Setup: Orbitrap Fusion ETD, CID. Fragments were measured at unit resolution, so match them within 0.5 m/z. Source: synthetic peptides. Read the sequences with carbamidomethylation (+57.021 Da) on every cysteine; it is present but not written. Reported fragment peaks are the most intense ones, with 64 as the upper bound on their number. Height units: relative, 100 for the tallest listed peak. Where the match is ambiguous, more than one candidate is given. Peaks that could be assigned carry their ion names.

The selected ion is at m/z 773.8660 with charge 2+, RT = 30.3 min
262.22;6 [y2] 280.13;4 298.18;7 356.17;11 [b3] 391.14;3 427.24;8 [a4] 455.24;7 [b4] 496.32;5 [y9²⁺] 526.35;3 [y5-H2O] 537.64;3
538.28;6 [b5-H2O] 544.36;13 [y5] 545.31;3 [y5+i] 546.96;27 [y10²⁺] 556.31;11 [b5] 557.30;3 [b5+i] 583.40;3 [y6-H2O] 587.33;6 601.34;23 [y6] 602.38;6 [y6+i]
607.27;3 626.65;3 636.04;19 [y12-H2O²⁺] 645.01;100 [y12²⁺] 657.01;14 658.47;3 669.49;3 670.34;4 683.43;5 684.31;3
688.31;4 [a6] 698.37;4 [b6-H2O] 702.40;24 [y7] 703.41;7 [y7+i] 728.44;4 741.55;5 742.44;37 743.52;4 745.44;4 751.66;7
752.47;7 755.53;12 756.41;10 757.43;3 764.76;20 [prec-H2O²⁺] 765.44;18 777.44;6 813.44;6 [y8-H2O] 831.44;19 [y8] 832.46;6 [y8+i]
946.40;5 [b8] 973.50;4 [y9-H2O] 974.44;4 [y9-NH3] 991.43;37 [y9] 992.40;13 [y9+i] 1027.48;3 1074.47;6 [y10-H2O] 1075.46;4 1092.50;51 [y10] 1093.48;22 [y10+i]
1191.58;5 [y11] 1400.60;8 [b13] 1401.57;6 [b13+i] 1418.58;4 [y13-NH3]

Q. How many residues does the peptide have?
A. A total of 14 residues.

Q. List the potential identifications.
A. [Gln->pyro-Glu]-QFPVTCETGPGKDK (confidence 99%)

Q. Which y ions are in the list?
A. y2, y5, y6, y7, y8, y9, y10, y11 and y12.

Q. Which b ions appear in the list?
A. b3, b4, b5, b8 and b13.

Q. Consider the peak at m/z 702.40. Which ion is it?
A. That peak, m/z 702.40, is y7: the last 7 residues (TGPGKDK), charge 1+.